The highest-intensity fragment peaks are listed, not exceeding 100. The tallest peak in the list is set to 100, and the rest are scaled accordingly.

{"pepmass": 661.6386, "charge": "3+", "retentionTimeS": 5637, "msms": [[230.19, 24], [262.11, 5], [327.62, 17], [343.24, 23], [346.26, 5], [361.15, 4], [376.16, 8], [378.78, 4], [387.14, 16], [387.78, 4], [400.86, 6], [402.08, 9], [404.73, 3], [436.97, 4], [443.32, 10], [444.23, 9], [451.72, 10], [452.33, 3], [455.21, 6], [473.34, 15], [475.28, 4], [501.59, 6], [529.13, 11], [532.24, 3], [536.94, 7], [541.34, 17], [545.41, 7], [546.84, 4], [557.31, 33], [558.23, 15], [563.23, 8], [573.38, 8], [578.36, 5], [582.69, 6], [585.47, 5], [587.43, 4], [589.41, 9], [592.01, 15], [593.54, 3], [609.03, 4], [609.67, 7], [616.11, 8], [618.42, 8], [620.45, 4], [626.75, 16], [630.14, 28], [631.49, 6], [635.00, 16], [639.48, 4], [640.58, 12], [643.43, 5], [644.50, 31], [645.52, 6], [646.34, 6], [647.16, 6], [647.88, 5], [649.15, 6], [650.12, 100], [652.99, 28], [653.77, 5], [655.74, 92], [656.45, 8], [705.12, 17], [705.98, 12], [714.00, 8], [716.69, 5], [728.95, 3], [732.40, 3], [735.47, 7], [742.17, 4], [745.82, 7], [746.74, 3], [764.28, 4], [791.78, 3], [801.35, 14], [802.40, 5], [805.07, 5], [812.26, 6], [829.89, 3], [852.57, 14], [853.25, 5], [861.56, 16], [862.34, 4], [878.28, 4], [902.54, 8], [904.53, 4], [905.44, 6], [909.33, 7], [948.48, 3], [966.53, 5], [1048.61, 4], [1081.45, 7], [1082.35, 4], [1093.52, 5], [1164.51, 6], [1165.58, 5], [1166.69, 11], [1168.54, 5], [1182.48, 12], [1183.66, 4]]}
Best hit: (+229.16)-GGVNPFTN(+0.98)GC(+57.02)C(+57.02)NNVSR - firm, 98%
Formula: C77[13C]4H128N25[15N]O28S2
Precursor error: +0.1 ppm
Bond coverage: 9 of 15
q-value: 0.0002
Source protein: Palmitoyltransferase ZDHHC5 (ZDHHC5, Q9C0B5)
Location: 227-242
Organism: Homo sapiens
Precursor neutral mass: 1981.894 Da
Order taken from the database: G1-V3, P5-F6, N8-G9, S15-R16
Fragment annotation: parent-H2O+++ 655.74, b(4) 557.31, y(3)-H2O 343.24, y(9)++ 541.34, b(14)++ 861.56, y(10)++ 592.01, b(4) isotope 558.23, b(6) 801.35, b(14)-H2O++ 852.57, y(10) 1182.48, b(3) 443.32, y(5) 589.41, y(12)++ 714.00, b(7) 902.54, y(11)-H2O++ 656.45, y(9) 1081.45, y(7) 909.33, y(2) 262.11, b(6) isotope 802.40, y(3) 361.15, y(9) isotope 1082.35, y(4) 475.28, y(10) isotope 1183.66

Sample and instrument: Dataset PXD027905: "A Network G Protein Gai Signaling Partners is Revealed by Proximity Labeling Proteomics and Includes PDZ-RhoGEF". Sample from Homo sapiens. The digest was prepared with trypsin. Recorded with CID fragmentation (instrument: Orbitrap Fusion). Fragment tolerance: 0.5 m/z.